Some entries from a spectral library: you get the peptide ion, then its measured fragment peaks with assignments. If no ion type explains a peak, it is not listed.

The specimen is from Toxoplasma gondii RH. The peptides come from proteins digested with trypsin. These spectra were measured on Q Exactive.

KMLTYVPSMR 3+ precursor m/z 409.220
86.097: 100.0 L/I immonium
136.076: 40.6 Y immonium
158.093: 7.9 y1-NH3
175.119: 43.5 y1
185.093: 7.3 PS internal
245.627: 13.6 y4 2+
355.217: 6.5 b3-H2O
393.193: 22.0 y3
456.263: 4.1 b4-H2O
472.237: 7.1 y4-H2O
473.224: 7.3 y4-NH3
474.278: 7.8 b4
490.245: 75.5 y4
619.328: 9.8 b5-H2O
637.337: 20.3 b5
Assignment confidence: firm, 99%